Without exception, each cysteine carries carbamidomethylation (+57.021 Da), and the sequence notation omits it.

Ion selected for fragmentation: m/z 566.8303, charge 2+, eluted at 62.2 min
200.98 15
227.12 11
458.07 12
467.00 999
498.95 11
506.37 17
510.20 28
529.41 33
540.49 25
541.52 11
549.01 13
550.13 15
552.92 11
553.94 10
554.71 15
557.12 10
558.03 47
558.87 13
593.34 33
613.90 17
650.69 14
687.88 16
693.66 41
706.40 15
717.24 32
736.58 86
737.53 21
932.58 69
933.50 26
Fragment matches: 506.37: y4; 593.34: y5; 932.58: y8; 467.00: y8++; 510.20: y9++; 540.49: b5; 558.03: precursor-H2O++; 541.52: b5 13C; 933.50: y8 13C
ID: ISPELSFALR - 0.99
Backbone bonds with an ion: 4 of 9
Residues whose order the peaks leave open: P3-L5, F7-R10

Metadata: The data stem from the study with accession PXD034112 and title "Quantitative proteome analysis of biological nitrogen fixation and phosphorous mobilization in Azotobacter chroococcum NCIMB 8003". Experimental condition: organism: Azotobacter chroococcum; strain: NCIMB 8003; material: cells. The proteins had been digested by trypsin. Instrument: Orbitrap Fusion; fragmentation: CID. Fragments were measured at unit resolution, so match them within 0.5 m/z.